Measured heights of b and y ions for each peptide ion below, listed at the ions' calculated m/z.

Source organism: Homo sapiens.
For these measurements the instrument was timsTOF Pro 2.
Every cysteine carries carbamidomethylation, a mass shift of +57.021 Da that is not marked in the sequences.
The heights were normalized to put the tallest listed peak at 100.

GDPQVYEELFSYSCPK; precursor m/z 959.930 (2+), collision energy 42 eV
m/z=244.1656 h=38 ann=y2
m/z=270.1085 h=15 ann=b3
m/z=398.1670 h=31 ann=b4
m/z=404.1962 h=11 ann=y3
m/z=491.2282 h=18 ann=y4
m/z=497.2354 h=100 ann=b5
m/z=654.2916 h=22 ann=y5
m/z=660.2988 h=39 ann=b6
m/z=741.3236 h=9 ann=y6
m/z=789.3414 h=10 ann=b7
m/z=888.3920 h=22 ann=y7
m/z=918.3840 h=14 ann=b8
m/z=1001.4761 h=12 ann=y8
m/z=1031.4680 h=23 ann=b9
m/z=1130.5187 h=30 ann=y9
m/z=1178.5364 h=10 ann=b10
m/z=1259.5613 h=21 ann=y10
m/z=1265.5685 h=4 ann=b11
m/z=1422.6246 h=33 ann=y11
m/z=1515.6638 h=4 ann=b13
m/z=1521.6930 h=19 ann=y12

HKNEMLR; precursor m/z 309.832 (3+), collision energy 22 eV
m/z=266.1612 h=51 ann=b2
m/z=288.2030 h=100 ann=y2
m/z=380.2041 h=12 ann=b3
m/z=419.2435 h=36 ann=y3
m/z=548.2861 h=41 ann=y4

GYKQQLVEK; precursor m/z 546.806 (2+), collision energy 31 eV
m/z=375.2238 h=100 ann=y3
m/z=477.2456 h=53 ann=b4
m/z=488.3079 h=41 ann=y4
m/z=616.3665 h=58 ann=y5
m/z=718.3882 h=14 ann=b6
m/z=744.4250 h=25 ann=y6
m/z=872.5200 h=14 ann=y7